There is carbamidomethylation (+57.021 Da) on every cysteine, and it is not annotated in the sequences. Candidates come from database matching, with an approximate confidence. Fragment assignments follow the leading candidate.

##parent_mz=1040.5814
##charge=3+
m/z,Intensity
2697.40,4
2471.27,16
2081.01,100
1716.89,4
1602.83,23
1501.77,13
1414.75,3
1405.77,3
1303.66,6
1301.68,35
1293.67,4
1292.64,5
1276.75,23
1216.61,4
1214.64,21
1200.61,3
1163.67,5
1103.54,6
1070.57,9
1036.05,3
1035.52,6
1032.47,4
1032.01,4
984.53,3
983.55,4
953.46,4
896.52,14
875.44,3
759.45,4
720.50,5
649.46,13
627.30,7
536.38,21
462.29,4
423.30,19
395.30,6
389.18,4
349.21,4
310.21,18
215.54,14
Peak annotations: {"310.21": "b3", "349.21": "y3", "395.30": "a4", "423.30": "b4", "462.29": "y4", "536.38": "b5", "649.46": "b6", "720.50": "b7", "896.52": "y8", "983.55": "y9", "1036.05": "y20 2+", "1070.57": "y10", "1163.67": "b11", "1200.61": "y23 2+", "1214.64": "y12", "1276.75": "b12", "1301.68": "y13", "1405.77": "y27 2+", "1414.75": "y14", "1501.77": "y15", "1602.83": "y16", "2471.27": "y24", "2697.40": "y26"}
Best match: LPVLLIANSQNIQITSLSGSSSPSLHITTK
Probability correct: 0.99
Alternative assignments: none close
Mods: none | Chemical formula: C137H235N37O45 | Mass error: -0.5 ppm | Bonds covered: 18 of 29 | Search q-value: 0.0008 | Source protein: Prolow-density lipoprotein receptor-related protein 1 isoform X1 (lrp1aa, A0AC58GRC7) | Position in protein: 209-238

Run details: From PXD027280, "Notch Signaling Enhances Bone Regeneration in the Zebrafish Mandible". The material is from Danio rerio. Experimental condition: material: regenerating mandible tissue. Proteins were proteolysed with trypsin. Tandem mass spectra were obtained on Q Exactive HF. Where isotope peaks gave a fragment's charge, it was converted to its singly charged m/z.